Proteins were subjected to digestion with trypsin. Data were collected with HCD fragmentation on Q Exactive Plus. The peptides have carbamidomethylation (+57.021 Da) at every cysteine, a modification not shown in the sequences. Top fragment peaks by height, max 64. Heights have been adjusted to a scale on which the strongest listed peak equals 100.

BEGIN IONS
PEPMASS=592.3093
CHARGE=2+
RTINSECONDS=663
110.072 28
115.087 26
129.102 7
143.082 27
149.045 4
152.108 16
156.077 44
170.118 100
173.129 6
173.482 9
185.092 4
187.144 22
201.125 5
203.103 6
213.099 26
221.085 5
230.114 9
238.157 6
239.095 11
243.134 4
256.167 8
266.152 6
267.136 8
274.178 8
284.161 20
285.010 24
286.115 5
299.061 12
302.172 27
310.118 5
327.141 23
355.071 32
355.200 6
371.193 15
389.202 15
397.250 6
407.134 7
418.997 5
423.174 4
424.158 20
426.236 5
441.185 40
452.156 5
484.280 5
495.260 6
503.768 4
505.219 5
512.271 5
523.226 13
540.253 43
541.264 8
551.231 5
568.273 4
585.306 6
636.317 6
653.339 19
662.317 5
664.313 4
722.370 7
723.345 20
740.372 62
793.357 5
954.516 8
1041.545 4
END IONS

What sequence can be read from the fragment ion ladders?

The precursor's neutral mass is 1182.604 Da, given m/z 592.3093 and charge 2+.

For the y series, read from the C-terminus and start from water plus a proton (19.018):
y1 156.077: +137.059 = H
y2 213.099: +57.022 = G
y3 327.141: +114.042 = N
y4 441.185: +114.044 = N
y5 540.253: +99.068 = V
y6 653.339: +113.086 = L/I
y7 740.372: +87.033 = S
y? 1041.545: +301.173 = an unassigned stretch
Beyond the last y ion, up to the whole peptide (MH+): 142.07 = maybe A + A

In the b series, reading runs from the N-terminus and begins at a proton (1.007):
b2 143.082: +142.075 = maybe A + A
b3 230.114: +87.032 = S

Given the precursor mass, the b ion at 230.114 and the y ion at 740.372 break bonds that are 214.13 apart: possibly L/I + T (order not shown)

Together the steps give [gap 142.075]S[gap 214.13]SLVNNGH, with each open stretch written as its mass. Leu and Ile weigh the same, so both are written L.

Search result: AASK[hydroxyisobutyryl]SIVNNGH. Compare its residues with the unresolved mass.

Gap 142.075 -> AA (142.074)
Gap 214.13 -> K[hydroxyisobutyryl] (214.132)
Whole peptide: calculated 1182.599 Da, measured 1182.604.

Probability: 0.90
Peak assignments: 156.077 y1+, 213.099 y2+, 327.141 y3+, 441.185 y4+, 540.253 y5+, 653.339 y6+, 740.372 y7+, 1041.545 y9+, 143.082 b2+, 230.114 b3+, 310.118 y3-NH3+, 423.174 y4-H2O+, 424.158 y4-NH3+, 523.226 y5-NH3+, 636.317 y6-NH3+, 722.370 y7-H2O+, 723.345 y7-NH3+, 512.271 y9-H2O++, 426.236 b4-H2O+, 115.087 a2+, 173.129 SI-CO internal, 201.125 SI internal, 274.178 SK[hydroxyisobutyryl]-CO internal, 284.161 SK[hydroxyisobutyryl]-H2O internal, 286.115 NNG internal, 302.172 SK[hydroxyisobutyryl] internal, 371.193 SK[hydroxyisobutyryl]S-H2O internal, 389.202 SK[hydroxyisobutyryl]S internal, 110.072 immonium H